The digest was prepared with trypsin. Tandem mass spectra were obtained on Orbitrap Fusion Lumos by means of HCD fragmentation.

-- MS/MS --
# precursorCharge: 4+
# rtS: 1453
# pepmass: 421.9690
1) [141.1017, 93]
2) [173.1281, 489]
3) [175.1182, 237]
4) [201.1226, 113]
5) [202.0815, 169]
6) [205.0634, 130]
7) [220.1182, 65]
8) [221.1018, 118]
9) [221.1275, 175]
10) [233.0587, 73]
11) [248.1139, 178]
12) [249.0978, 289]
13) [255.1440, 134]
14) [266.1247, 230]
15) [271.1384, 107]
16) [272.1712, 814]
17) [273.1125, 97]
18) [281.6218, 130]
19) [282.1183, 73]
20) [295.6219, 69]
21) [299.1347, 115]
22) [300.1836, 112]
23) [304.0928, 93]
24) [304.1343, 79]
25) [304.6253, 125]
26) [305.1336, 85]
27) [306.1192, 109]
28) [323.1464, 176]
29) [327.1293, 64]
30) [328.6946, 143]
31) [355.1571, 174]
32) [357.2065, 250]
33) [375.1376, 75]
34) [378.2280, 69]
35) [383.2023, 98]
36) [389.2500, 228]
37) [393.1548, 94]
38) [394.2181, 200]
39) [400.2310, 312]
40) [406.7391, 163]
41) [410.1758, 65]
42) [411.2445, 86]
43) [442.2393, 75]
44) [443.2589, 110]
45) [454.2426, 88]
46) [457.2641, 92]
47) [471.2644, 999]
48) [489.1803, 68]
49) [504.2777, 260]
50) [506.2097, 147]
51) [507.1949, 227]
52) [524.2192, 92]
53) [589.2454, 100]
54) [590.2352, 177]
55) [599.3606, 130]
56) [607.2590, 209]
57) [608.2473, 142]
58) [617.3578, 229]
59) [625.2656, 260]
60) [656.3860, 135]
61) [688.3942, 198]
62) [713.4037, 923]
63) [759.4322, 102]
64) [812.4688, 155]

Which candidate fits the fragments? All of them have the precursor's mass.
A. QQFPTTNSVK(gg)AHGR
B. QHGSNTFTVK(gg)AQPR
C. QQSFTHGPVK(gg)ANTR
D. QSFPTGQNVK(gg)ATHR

QHGSNTFTVK(gg)AQPR (B). b and y ions that find a matching peak: 1 for A, 14 for B, 1 for C and 1 for D.

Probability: 0.99
Fragment annotation:
m/z 173.1281: TV-CO internal
m/z 175.1182: y1
m/z 201.1226: TV internal
m/z 202.0815: SN internal
m/z 248.1139: b2-H2O
m/z 249.0978: b2-NH3
m/z 255.1440: y2-NH3
m/z 266.1247: b2
m/z 272.1712: y2
m/z 282.1183: HGS internal
m/z 304.1343: b6-H2O++
m/z 304.6253: b6-NH3++
m/z 305.1336: b3-H2O
m/z 306.1192: b3-NH3
m/z 323.1464: b3
m/z 357.2065: y5++
m/z 383.2023: y3-NH3
m/z 393.1548: b4-NH3
m/z 400.2310: y3
m/z 406.7391: y6++
m/z 410.1758: b4
m/z 442.2393: K(gg)AQ internal
m/z 443.2589: TVK(gg) internal
m/z 454.2426: y4-NH3
m/z 457.2641: y7++
m/z 471.2644: y4
m/z 506.2097: b5-H2O
m/z 507.1949: b5-NH3
m/z 524.2192: b5
m/z 607.2590: b6-H2O
m/z 608.2473: b6-NH3
m/z 625.2656: b6
m/z 713.4037: y5
m/z 812.4688: y6